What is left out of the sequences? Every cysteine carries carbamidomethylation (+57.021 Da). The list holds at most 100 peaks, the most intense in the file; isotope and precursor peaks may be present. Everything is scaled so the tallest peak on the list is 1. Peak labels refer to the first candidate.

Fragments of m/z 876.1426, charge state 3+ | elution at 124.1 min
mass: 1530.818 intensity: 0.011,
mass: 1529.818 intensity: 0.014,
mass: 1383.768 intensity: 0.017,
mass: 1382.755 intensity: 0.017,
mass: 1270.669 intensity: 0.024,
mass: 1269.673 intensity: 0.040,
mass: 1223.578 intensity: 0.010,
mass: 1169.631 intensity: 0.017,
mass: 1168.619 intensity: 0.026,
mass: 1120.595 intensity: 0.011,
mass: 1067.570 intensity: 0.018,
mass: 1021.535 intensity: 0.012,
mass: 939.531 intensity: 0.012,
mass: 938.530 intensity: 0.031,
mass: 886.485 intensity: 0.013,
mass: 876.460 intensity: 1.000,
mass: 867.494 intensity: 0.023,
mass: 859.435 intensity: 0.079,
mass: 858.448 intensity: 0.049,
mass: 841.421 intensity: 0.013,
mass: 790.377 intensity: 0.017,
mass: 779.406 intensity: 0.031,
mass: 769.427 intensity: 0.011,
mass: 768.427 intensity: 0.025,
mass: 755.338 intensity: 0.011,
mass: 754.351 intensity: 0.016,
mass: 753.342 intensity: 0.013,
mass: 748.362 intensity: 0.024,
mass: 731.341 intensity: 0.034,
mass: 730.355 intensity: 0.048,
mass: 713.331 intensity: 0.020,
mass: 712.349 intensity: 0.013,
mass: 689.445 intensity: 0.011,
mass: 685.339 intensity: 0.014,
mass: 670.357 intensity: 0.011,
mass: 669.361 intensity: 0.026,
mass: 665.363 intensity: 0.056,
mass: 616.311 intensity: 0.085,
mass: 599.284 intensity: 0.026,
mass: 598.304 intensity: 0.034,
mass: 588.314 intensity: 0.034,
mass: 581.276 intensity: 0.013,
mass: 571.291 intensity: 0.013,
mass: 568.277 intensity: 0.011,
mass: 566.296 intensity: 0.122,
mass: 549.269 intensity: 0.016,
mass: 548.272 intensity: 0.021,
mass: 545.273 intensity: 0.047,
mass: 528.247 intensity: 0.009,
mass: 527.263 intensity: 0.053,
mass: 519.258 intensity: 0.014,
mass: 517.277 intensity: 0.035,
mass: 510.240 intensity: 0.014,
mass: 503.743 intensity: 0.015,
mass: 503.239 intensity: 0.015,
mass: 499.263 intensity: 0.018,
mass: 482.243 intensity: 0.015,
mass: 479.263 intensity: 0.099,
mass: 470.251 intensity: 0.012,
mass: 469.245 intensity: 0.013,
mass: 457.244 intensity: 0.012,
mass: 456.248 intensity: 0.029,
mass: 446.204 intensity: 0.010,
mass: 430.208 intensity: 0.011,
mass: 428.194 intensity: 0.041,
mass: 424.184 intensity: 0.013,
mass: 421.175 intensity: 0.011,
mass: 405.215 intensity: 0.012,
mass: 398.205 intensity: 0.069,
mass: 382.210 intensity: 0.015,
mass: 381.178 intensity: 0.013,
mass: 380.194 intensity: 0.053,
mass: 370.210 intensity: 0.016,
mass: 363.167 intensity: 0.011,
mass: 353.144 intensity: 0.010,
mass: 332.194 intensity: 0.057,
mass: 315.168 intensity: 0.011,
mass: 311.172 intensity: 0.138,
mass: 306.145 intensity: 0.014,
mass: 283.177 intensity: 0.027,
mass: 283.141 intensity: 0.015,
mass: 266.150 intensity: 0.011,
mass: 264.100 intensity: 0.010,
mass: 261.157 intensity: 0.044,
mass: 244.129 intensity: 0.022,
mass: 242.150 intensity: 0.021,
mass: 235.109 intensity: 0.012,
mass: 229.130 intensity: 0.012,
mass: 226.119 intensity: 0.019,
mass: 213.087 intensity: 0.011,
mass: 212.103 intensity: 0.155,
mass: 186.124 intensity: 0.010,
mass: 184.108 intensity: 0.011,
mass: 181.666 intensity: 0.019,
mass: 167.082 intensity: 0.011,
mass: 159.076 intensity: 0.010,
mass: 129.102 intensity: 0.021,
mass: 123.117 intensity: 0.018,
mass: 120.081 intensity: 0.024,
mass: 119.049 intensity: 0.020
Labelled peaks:
242.15 y4(2+)
669.36 y6 +AD
768.43 y7 +V
867.49 y8 +V
938.53 y9 +A
1067.57 y10 +E
1168.62 y11 +T
1269.67 y12 +T
1382.76 y13 +L
1529.82 y14 +F
159.08 b2 +SA
129.10 y1-H2O
382.21 b4-H2O
568.28 b6-NH3
120.08 immonium F
769.43 y7 13C
939.53 y9 13C
1169.63 y11 13C
1270.67 y12 13C
1383.77 y13 13C
1530.82 y14 13C
Candidate: SALQNAASIAGLFLTTEAVVADKPE(-18.01)K (less likely, 30%) / SALQNAASIAGLFLTTEAVVAD(-18.01)KPEK (less likely, 5%) / other (more likely than not, 65%)
Positional isomers that this scan does not fully resolve.
Precursor neutral mass: 2625.406 Da

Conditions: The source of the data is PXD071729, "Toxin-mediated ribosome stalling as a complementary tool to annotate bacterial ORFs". Organism of origin: Mycobacterium tuberculosis H37Rv. For digestion, trypsin was used. Spectrometer: Orbitrap Eclipse.